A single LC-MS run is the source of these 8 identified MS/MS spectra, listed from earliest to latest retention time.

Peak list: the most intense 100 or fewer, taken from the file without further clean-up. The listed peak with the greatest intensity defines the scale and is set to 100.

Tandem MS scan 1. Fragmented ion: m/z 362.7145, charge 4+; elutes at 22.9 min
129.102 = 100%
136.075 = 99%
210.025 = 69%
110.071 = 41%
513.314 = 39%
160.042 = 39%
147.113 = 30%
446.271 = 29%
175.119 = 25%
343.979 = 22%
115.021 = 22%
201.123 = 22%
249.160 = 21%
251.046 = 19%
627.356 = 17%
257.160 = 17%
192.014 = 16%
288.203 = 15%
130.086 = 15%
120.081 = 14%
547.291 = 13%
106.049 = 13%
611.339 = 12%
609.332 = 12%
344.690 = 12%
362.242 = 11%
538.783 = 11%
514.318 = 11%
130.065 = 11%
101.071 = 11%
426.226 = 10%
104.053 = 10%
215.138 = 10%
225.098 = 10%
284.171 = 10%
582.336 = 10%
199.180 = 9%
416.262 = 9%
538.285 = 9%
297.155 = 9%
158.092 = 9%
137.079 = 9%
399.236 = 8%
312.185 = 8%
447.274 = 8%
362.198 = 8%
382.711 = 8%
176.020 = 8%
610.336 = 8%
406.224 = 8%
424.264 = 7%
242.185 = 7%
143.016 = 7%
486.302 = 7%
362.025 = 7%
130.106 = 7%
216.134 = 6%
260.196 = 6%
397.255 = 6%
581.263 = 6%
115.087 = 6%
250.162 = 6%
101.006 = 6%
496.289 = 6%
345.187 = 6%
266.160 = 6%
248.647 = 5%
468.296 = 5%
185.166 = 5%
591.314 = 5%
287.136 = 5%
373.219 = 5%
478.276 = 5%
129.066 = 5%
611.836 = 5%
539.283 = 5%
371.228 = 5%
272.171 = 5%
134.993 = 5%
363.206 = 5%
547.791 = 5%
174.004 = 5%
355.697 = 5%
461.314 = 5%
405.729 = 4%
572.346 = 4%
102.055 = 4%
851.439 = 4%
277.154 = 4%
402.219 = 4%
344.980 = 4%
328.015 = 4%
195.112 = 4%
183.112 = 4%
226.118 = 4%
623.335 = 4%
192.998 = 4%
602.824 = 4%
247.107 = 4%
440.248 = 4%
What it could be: {"ILKEISHNPQIR": "high, 99%"}
Stretches of unproven order: E4-I5
Assigned peaks:
175.119 → y1
288.203 → y2
416.262 → y3
513.314 → y4
257.160 → y4++
627.356 → y5
382.711 → y6++
851.439 → y7
426.226 → y7++
547.291 → y9++
611.339 → y10++
158.092 → y1-NH3
399.236 → y3-NH3
496.289 → y4-NH3
248.647 → y4-NH3++
538.285 → y9-H2O++
538.783 → y9-NH3++
602.824 → y10-NH3++
199.180 → a2
371.228 → internal LKE
101.071 → Q immonium
102.055 → E immonium
110.071 → H immonium
514.318 → y4 isotope
539.283 → y9-NH3++ isotope
547.791 → y9++ isotope
611.836 → y10++ isotope

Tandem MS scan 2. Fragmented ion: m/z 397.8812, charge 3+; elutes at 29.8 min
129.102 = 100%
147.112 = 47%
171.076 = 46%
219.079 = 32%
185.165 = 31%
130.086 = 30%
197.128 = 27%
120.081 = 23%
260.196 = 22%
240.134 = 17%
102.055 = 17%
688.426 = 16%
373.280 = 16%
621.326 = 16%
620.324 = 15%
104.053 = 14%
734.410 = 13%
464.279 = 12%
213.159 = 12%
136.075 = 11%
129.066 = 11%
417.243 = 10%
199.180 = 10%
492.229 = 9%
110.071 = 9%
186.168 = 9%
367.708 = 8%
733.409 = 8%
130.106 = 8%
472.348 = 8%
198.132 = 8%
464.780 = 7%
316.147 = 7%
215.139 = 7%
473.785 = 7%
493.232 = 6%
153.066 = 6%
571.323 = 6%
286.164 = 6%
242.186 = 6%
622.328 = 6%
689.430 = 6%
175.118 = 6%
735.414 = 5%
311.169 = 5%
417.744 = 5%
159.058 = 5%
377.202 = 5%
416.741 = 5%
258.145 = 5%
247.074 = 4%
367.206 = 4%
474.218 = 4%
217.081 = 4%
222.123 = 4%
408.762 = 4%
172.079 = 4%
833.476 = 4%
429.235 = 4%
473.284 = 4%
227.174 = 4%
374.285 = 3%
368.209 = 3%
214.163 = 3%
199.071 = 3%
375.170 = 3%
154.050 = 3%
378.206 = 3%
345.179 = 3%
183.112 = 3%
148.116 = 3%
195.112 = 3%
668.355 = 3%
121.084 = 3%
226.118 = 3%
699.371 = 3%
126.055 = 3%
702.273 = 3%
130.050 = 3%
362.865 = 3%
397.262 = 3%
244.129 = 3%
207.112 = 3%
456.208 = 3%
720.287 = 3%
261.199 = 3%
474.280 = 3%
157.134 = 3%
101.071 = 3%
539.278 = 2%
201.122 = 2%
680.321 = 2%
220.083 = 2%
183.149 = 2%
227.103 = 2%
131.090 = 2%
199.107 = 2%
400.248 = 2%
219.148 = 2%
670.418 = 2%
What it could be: {"DMEKSEVLLK": "high, 99%"}
Stretches of unproven order: D1-M2, S5-E6
Assigned peaks:
147.112 → y1
260.196 → y2
373.280 → y3
472.348 → y4
688.426 → y6
408.762 → y7++
473.284 → y8++
247.074 → b2
720.287 → b6
129.102 → y1-H2O
130.086 → y1-NH3
242.186 → y2-H2O
670.418 → y6-H2O
400.248 → y7-NH3++
464.279 → y8-H2O++
702.273 → b6-H2O
219.079 → a2
316.147 → internal SEV
345.179 → internal EKS
429.235 → internal SEVL
474.218 → internal EKSE
102.055 → E immonium
104.053 → M immonium
130.106 → y1-H2O isotope
131.090 → y1-NH3 isotope
148.116 → y1 isotope
220.083 → a2 isotope
261.199 → y2 isotope
374.285 → y3 isotope
464.780 → y8-H2O++ isotope
689.430 → y6 isotope

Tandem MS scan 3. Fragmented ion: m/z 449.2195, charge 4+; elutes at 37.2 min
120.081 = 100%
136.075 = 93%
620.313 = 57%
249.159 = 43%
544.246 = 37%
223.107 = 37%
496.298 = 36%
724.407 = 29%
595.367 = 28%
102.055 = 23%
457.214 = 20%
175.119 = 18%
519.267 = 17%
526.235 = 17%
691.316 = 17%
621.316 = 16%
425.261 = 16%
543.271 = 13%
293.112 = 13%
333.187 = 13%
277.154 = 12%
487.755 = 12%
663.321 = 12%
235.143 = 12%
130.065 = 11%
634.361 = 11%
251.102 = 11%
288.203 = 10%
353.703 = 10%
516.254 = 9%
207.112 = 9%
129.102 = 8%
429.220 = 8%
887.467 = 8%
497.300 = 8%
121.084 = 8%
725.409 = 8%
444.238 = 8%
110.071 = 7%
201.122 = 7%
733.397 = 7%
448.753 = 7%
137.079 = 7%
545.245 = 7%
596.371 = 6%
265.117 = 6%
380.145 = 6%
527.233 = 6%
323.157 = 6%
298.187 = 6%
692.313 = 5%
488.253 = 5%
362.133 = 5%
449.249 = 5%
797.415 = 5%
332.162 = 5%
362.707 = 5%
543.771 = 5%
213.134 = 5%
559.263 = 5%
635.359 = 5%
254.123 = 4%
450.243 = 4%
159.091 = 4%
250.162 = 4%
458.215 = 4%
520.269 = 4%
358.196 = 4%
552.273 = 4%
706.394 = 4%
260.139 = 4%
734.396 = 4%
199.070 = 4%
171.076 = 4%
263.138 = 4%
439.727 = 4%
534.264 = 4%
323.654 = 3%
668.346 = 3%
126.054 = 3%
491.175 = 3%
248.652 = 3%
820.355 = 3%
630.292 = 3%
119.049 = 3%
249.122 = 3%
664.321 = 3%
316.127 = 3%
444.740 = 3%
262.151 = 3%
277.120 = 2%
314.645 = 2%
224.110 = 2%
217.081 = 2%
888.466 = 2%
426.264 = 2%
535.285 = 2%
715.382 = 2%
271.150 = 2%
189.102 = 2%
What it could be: {"NRGESFESYEVAHLR": "high, 99%"}
Stretches of unproven order: N1-R2, G3-E4
Assigned peaks:
175.119 → y1
288.203 → y2
425.261 → y3
213.134 → y3++
496.298 → y4
248.652 → y4++
595.367 → y5
298.187 → y5++
724.407 → y6
362.707 → y6++
887.467 → y7
444.238 → y7++
487.755 → y8++
552.273 → y9++
271.150 → b2
457.214 → b4
544.246 → b5
691.316 → b6
820.355 → b7
706.394 → y6-H2O
353.703 → y6-H2O++
543.271 → y9-H2O++
254.123 → b2-NH3
526.235 → b5-H2O
429.220 → a4
516.254 → a5
663.321 → a6
199.070 → internal ES-H2O
217.081 → internal ES
223.107 → internal SY-CO
251.102 → internal SY
265.117 → internal YE-CO
293.112 → internal YE
362.133 → internal ESY-H2O
380.145 → internal ESY
102.055 → E immonium
110.071 → H immonium
120.081 → F immonium
136.075 → Y immonium
121.084 → F immonium isotope
137.079 → Y immonium isotope
224.110 → internal SY-CO isotope
426.264 → y3 isotope
444.740 → y7++ isotope
458.215 → b4 isotope
488.253 → y8++ isotope
497.300 → y4 isotope
543.771 → y9-H2O++ isotope
545.245 → b5 isotope
596.371 → y5 isotope
664.321 → a6 isotope
692.313 → b6 isotope
725.409 → y6 isotope
888.466 → y7 isotope

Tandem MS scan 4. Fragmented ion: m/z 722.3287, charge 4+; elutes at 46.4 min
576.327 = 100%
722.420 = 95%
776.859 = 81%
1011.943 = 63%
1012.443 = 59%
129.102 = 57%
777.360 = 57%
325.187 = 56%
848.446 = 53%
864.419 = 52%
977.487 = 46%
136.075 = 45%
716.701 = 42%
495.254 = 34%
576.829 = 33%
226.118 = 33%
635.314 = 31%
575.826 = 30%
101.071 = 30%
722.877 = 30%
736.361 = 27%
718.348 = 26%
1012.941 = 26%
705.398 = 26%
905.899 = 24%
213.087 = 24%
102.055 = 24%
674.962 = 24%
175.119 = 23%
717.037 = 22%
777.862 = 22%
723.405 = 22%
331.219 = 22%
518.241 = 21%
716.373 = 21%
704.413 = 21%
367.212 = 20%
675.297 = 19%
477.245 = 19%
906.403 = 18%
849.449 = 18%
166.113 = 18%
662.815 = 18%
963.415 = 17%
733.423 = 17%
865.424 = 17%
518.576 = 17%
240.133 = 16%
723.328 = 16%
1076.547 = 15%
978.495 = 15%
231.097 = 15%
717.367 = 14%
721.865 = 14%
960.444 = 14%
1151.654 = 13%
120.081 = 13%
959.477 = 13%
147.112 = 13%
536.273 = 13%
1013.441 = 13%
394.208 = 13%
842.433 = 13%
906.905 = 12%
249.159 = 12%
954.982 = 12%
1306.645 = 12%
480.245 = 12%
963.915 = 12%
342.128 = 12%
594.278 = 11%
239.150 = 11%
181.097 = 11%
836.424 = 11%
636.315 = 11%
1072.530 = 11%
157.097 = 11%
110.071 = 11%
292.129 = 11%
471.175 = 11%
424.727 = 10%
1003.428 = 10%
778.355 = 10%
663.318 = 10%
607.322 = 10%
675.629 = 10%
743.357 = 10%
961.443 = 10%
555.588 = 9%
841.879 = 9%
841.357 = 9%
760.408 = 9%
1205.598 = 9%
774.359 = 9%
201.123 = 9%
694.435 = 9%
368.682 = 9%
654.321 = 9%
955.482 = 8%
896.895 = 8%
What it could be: {"YRDSLTQPDEEPMHYGNIMYDRR": "high, 99%"}
Stretches of unproven order: Y1-L5, P12-M13, Y15-D21
Assigned peaks:
175.119 → y1
331.219 → y2
166.113 → y2++
594.278 → y9++
662.815 → y10++
776.859 → y12++
518.241 → y12+++
905.899 → y14++
963.415 → y15++
1011.943 → y16++
674.962 → y16+++
635.314 → b5
736.361 → b6
368.682 → b6++
864.419 → b7
896.895 → y14-H2O++
1003.428 → y16-NH3++
718.348 → b6-H2O
841.357 → b14-H2O++
607.322 → a5
836.424 → a7
342.128 → internal PDE
471.175 → internal PDEE
101.071 → Q immonium
102.055 → E immonium
110.071 → H immonium
136.075 → Y immonium
518.576 → y12+++ isotope
636.315 → b5 isotope
663.318 → y10++ isotope
675.297 → y16+++ isotope
675.629 → y16+++ 2nd isotope
777.360 → y12++ isotope
777.862 → y12++ 2nd isotope
865.424 → b7 isotope
906.403 → y14++ isotope
906.905 → y14++ 2nd isotope
963.915 → y15++ isotope
1012.443 → y16++ isotope
1012.941 → y16++ 2nd isotope
1013.441 → y16++ 3rd isotope

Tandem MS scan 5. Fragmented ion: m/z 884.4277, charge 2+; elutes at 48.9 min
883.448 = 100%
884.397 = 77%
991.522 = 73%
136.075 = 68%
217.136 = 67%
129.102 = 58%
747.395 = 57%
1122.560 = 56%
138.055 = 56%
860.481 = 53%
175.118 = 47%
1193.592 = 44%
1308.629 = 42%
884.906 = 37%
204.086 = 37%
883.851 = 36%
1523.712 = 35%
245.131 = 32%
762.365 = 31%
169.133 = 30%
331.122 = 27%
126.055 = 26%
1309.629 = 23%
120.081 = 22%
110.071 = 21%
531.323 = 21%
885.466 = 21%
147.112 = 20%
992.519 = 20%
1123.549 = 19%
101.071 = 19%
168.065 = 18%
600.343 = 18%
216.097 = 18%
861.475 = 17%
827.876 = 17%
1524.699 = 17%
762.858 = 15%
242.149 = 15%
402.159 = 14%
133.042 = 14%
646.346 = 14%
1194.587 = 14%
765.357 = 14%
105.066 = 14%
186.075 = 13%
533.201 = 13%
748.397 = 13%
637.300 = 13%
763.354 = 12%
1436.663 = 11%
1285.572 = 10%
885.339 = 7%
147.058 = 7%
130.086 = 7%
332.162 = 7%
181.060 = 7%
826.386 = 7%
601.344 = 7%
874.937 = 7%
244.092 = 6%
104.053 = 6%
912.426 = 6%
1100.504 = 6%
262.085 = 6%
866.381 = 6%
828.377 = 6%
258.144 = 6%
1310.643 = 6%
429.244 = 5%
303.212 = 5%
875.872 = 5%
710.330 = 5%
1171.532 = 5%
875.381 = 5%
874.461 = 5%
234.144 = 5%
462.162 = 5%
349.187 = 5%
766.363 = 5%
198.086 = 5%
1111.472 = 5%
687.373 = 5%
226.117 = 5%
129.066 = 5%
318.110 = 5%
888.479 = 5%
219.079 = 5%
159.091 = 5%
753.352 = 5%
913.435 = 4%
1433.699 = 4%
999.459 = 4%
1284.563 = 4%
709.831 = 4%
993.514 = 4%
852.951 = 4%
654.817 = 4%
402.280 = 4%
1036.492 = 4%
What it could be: {"IMSQDAMMITDEVKR": "high, 99%"}
Stretches of unproven order: none
Assigned peaks:
175.118 → y1
303.212 → y2
402.280 → y3
531.323 → y4
646.346 → y5
747.395 → y6
860.481 → y7
991.522 → y8
1122.560 → y9
1193.592 → y10
1308.629 → y11
654.817 → y11++
1436.663 → y12
1523.712 → y13
762.365 → y13++
827.876 → y14++
245.131 → b2
332.162 → b3
709.831 → y12-H2O++
710.330 → y12-NH3++
753.352 → y13-H2O++
217.136 → a2
198.086 → internal SQ-H2O
216.097 → internal SQ
219.079 → internal MS
244.092 → internal QD
318.110 → internal DAM
331.122 → internal SQD
402.159 → internal SQDA
462.162 → internal MSQD
101.071 → Q immonium
104.053 → M immonium
748.397 → y6 isotope
828.377 → y14++ isotope
992.519 → y8 isotope
993.514 → y8 2nd isotope
1194.587 → y10 isotope
1309.629 → y11 isotope
1310.643 → y11 2nd isotope

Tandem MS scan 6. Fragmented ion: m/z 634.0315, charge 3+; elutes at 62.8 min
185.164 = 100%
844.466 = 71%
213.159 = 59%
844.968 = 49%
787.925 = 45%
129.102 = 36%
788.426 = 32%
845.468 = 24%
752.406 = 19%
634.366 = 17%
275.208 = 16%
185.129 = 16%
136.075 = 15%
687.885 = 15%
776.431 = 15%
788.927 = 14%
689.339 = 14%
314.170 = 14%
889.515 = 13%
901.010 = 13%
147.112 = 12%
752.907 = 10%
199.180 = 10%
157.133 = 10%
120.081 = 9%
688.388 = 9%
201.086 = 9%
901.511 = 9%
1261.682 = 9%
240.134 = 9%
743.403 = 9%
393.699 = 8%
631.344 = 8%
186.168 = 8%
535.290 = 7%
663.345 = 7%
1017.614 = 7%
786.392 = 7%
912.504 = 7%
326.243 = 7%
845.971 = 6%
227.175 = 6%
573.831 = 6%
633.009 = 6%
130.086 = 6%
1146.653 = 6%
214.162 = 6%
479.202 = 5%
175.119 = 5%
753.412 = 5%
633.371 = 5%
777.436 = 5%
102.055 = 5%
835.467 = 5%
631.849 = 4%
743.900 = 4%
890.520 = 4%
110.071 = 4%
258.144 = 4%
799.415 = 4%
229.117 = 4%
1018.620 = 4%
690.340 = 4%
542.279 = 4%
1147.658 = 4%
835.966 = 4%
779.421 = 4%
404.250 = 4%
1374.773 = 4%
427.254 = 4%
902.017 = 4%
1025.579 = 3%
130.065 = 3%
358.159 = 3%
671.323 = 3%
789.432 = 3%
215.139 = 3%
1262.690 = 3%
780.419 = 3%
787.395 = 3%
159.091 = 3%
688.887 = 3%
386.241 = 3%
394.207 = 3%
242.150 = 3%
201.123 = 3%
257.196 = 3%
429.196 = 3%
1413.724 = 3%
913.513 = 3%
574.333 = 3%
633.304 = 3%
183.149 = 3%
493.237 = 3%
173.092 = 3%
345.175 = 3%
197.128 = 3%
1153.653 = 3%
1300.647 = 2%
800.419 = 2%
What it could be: {"VLLAELDEKILQMEKK": "high, 99%"}
Stretches of unproven order: none
Assigned peaks:
147.112 → y1
275.208 → y2
404.250 → y3
535.290 → y4
663.345 → y5
776.431 → y6
889.515 → y7
1017.614 → y8
1146.653 → y9
573.831 → y9++
1261.682 → y10
631.344 → y10++
1374.773 → y11
687.885 → y11++
752.406 → y12++
787.925 → y13++
844.466 → y14++
901.010 → y15++
213.159 → b2
326.243 → b3
129.102 → y1-H2O
130.086 → y1-NH3
257.196 → y2-H2O
386.241 → y3-H2O
743.403 → y12-H2O++
835.467 → y14-H2O++
185.164 → a2
157.133 → internal LA-CO
173.092 → internal AE-CO
185.129 → internal LA
199.180 → internal LL-CO
201.086 → internal AE
201.123 → internal LD-CO
227.175 → internal LL
229.117 → internal LD
240.134 → internal EK-H2O
242.150 → internal LQ
258.144 → internal EK
314.170 → internal LAE
358.159 → internal ELD
427.254 → internal LLAE
429.196 → internal AELD
102.055 → E immonium
186.168 → a2 isotope
214.162 → b2 isotope
574.333 → y9++ isotope
631.849 → y10++ isotope
688.388 → y11++ isotope
688.887 → y11++ 2nd isotope
743.900 → y12-H2O++ isotope
752.907 → y12++ isotope
753.412 → y12++ 2nd isotope
777.436 → y6 isotope
788.426 → y13++ isotope
788.927 → y13++ 2nd isotope
789.432 → y13++ 3rd isotope
835.966 → y14-H2O++ isotope
844.968 → y14++ isotope
845.468 → y14++ 2nd isotope
845.971 → y14++ 3rd isotope
890.520 → y7 isotope
901.511 → y15++ isotope
902.017 → y15++ 2nd isotope
1018.620 → y8 isotope
1147.658 → y9 isotope
1262.690 → y10 isotope

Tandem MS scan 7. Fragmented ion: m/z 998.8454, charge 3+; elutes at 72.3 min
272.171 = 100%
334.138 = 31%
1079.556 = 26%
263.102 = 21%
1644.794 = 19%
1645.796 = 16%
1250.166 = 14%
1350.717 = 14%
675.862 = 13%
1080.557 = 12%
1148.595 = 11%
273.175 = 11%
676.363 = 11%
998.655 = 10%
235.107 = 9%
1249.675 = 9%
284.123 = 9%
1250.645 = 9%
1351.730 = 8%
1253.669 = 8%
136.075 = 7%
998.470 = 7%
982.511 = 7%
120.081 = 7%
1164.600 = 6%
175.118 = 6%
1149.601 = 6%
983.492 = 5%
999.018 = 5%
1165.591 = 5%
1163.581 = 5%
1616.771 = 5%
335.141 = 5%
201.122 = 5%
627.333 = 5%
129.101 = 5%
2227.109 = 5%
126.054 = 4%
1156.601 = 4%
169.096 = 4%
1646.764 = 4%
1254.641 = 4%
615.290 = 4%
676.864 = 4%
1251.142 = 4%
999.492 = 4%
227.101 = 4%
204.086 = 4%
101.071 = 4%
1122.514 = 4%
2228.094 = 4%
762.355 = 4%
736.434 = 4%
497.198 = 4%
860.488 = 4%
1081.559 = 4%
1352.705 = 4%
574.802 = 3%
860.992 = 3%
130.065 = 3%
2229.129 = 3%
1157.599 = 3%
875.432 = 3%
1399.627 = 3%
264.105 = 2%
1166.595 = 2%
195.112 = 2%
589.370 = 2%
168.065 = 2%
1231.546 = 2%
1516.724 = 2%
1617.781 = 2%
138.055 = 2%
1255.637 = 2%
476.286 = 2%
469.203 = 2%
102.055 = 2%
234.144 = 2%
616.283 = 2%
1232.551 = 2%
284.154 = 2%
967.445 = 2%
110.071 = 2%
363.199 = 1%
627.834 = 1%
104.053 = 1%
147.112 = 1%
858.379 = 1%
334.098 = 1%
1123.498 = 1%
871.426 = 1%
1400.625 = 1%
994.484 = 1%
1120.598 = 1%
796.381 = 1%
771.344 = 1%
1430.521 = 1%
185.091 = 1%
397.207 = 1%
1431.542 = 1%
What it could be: {"DFAYPAATREPPSLQPPPALLFPMDPR": "high, 99%"}
Stretches of unproven order: D1-F2, P5-E10, P11-L14, P18-L20, P23-D25
Assigned peaks:
175.118 → y1
272.171 → y2
615.290 → y5
762.355 → y6
875.432 → y7
1156.601 → y10
1253.669 → y11
627.333 → y11++
1350.717 → y12
675.862 → y12++
263.102 → b2
334.138 → b3
497.198 → b4
1122.514 → b10
1516.724 → b14
1644.794 → b15
871.426 → b16++
235.107 → a2
469.203 → a4
169.096 → internal PA
185.091 → internal PS
195.112 → internal PP
201.122 → internal SL
227.101 → internal EP
363.199 → internal PPPA
476.286 → internal PPPAL
589.370 → internal PPPALL
101.071 → Q immonium
102.055 → E immonium
104.053 → M immonium
120.081 → F immonium
136.075 → Y immonium
264.105 → b2 isotope
273.175 → y2 isotope
335.141 → b3 isotope
627.834 → y11++ isotope
676.363 → y12++ isotope
676.864 → y12++ 2nd isotope
1157.599 → y10 isotope
1351.730 → y12 isotope
1645.796 → b15 isotope

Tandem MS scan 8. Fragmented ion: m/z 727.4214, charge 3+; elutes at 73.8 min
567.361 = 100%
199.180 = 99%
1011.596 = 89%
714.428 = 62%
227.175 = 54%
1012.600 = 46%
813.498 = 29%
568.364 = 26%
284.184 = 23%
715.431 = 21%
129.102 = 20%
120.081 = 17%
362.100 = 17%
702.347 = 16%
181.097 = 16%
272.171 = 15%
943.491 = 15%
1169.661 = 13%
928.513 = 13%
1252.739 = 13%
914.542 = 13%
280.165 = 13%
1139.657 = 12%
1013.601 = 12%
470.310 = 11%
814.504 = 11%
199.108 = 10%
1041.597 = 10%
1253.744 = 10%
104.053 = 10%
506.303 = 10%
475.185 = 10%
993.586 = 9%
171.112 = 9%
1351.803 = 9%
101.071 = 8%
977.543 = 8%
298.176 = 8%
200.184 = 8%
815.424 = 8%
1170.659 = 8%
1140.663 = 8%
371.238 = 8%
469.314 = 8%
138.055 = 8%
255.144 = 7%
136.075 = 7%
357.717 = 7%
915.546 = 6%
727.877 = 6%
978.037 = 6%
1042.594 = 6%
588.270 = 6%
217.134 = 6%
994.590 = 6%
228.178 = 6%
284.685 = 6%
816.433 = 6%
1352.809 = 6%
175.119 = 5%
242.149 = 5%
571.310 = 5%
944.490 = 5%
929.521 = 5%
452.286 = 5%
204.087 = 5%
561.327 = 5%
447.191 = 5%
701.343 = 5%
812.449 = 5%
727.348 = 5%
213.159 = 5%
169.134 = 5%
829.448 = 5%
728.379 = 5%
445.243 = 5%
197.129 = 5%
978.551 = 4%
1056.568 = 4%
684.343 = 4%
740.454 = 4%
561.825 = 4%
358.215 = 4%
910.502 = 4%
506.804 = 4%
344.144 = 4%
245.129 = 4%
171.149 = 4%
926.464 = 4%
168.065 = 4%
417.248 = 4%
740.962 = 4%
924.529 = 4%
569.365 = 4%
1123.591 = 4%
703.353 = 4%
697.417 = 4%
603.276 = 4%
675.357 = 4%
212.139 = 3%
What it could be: {"LLMDDLKVLQPTVFPVVPR": "high, 99%"}
Stretches of unproven order: M3-D5
Assigned peaks:
175.119 → y1
272.171 → y2
371.238 → y3
470.310 → y4
567.361 → y5
284.184 → y5++
714.428 → y6
357.717 → y6++
813.498 → y7
914.542 → y8
1011.596 → y9
506.303 → y9++
1139.657 → y10
1252.739 → y11
1351.803 → y12
740.454 → y13++
977.543 → y17++
227.175 → b2
588.270 → b5
829.448 → b7
928.513 → b8
1041.597 → b9
1169.661 → b10
255.144 → y2-NH3
993.586 → y9-H2O
561.327 → y10-H2O++
910.502 → b8-H2O
199.180 → a2
1013.601 → a9
169.134 → internal PV-CO
171.112 → internal PT-CO
181.097 → internal PT-H2O
197.129 → internal PV
199.108 → internal PT
213.159 → internal VL
217.134 → internal LM-CO
242.149 → internal LQ
245.129 → internal LM
280.165 → internal PTV-H2O
298.176 → internal PTV
344.144 → internal DDL
362.100 → internal MDD
445.243 → internal PTVF
469.314 → internal KVLQ
475.185 → internal LMDD
101.071 → Q immonium
104.053 → M immonium
120.081 → F immonium
200.184 → a2 isotope
228.178 → b2 isotope
284.685 → y5++ isotope
358.215 → y6++ isotope
506.804 → y9++ isotope
561.825 → y10-H2O++ isotope
568.364 → y5 isotope
569.365 → y5 2nd isotope
715.431 → y6 isotope
740.962 → y13++ isotope
814.504 → y7 isotope
915.546 → y8 isotope
929.521 → b8 isotope
978.037 → y17++ isotope
994.590 → y9-H2O isotope
1012.600 → y9 isotope
1042.594 → b9 isotope
1140.663 → y10 isotope
1170.659 → b10 isotope
1253.744 → y11 isotope
1352.809 → y12 isotope

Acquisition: The sample is from Homo sapiens. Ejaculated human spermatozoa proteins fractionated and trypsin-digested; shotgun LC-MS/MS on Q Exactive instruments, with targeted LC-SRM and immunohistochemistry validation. Experimental condition: material: ejaculated spermatozoa. Protein digestion was performed with trypsin. How were the ions fragmented? By HCD.